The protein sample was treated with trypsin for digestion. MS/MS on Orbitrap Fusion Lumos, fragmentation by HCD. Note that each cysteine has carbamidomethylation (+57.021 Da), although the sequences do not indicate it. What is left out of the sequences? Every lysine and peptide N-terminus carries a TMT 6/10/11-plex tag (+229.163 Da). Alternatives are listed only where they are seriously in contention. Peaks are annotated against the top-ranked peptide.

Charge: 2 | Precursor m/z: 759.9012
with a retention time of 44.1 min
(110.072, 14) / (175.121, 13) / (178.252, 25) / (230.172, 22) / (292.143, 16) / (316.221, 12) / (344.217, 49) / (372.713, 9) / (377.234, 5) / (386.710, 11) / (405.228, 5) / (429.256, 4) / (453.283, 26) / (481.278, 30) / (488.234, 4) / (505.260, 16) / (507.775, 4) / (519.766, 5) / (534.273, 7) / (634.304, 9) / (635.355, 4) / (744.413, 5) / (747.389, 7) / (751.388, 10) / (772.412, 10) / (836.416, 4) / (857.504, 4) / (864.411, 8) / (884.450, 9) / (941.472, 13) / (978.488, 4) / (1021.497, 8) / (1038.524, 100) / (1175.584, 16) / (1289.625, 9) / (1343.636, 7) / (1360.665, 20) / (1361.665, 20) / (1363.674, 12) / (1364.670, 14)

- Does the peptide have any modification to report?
  No, none to report.

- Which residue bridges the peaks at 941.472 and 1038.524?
  The match is proline (P): gap 97.052, residue mass 97.053.

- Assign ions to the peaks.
  175.121 y1 +R
505.260 y4 +CGI
634.304 y5 +E
747.389 y6 +I
884.450 y7 +H
941.472 y8 +G
1038.524 y9 +P
519.766 y9^2+
1175.584 y10 +H
344.217 b1 +N
481.278 b2 +H
635.355 b4 +PG
772.412 b5 +H
386.710 b5^2+
507.775 b7^2+ +IE
488.234 y4-NH3
1021.497 y9-NH3
316.221 a1
453.283 a2
744.413 a5
751.388 parent-NH3^2+
292.143 HPG internal
405.228 PGHI internal
534.273 PGHIE internal
110.072 Imm-H
230.172 whole tag

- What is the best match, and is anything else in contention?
  NHPGHIECGIR [0.99]

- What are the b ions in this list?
  b1, b2, b4, b5 and b7.

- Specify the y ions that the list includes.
  y1, y4, y5, y6, y7, y8, y9 and y10.

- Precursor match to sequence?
  The error is +10.2 ppm, given a calculated m/z of 759.8935.

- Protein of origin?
  Carboxynorspermidine decarboxylase (Dhaf_1556, B8FP81), residues 117 to 127.